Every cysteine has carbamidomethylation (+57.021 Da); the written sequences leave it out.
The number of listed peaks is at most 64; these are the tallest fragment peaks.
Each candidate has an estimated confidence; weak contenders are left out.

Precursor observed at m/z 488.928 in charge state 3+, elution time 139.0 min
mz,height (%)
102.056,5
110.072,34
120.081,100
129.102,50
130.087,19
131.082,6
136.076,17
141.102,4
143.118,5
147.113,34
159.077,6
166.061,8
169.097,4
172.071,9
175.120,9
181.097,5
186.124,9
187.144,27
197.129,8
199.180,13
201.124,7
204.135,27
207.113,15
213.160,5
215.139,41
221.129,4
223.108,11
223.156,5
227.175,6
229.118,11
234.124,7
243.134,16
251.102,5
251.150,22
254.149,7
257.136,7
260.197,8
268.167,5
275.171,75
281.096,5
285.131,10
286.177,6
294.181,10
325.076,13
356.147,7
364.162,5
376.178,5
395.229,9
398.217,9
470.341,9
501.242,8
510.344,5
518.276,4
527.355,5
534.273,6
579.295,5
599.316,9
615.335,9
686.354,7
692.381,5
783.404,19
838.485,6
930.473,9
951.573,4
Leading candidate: NGLIHFPSGFTFK 0.99
Mods: none
Molecular formula: C71H101N17O17
Share of listed intensity explained: 39%
Cleavages seen: 9 of 12
Protein: BTB domain-containing protein (CELE_T05E12.3, Q9XUR6)
Residues: 170-182
Residues the ladder does not order: N1-G2, G9-F10
Peak labels: imm H = 110.072, imm F = 120.081, y(1)-H2O = 129.102, y(1)-NH3 = 130.087, y(1) = 147.113, b(2) = 172.071, y(2) = 294.181, y(3) = 395.229, internal-IHF = 398.217, b(5)-NH3 = 518.276, y(9)++ = 534.273, y(5) = 599.316, y(6) = 686.354, y(7) = 783.404, y(8) = 930.473

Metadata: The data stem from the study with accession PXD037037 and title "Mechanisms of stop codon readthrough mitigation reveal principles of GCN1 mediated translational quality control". Species in the dataset: Caenorhabditis elegans and Homo sapiens. Digested with trypsin. The peptide ions were fragmented by HCD; the mass spectrometer was Q Exactive HF.